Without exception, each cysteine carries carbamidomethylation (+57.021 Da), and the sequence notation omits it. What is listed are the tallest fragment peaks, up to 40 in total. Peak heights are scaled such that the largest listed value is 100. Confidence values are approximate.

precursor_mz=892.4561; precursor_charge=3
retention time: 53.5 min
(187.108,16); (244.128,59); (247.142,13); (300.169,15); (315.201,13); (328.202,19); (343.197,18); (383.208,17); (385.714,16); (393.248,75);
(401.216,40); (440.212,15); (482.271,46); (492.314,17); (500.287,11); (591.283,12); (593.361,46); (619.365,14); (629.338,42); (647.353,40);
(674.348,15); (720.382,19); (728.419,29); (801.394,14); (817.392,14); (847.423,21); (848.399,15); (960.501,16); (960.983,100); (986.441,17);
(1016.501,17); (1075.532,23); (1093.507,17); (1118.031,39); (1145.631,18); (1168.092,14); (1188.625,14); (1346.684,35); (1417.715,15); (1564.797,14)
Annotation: {"y8": 847.423, "y9 +I": 960.501, "y10 +D": 1075.532, "y11 +L": 1188.625, "y13 +GT": 1346.684, "y14 +A": 1417.715, "y15 +F": 1564.797, "y18++ +PMQ": 960.983, "b2 +SV": 187.108, "b3 +G": 244.128, "b4 +V": 343.197, "y3-NH3": 300.169, "y19-NH3++": 1016.501, "a4": 315.201}
First choice: SVGVVANQPMQFAGTLDIDASEKAAR
Match confidence: high
Chemical formula: C114H187N33O39S
Error: +3.0 ppm
Share of listed intensity explained: 37%
Cleavages seen: 11 of 25
From protein: Propionyl-CoA carboxylase beta chain (PCCase) (Propanoyl-CoA:carbon dioxide ligase) (pcc, Q0RRE6)
Location: 287-312
Species: Frankia alni

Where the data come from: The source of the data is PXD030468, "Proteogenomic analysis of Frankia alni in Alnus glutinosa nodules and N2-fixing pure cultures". Sampled organism(s): Frankia alni. Recorded for this sample: strain: ACN14a. Proteins were digested with trypsin. For these measurements the instrument was Q Exactive HF.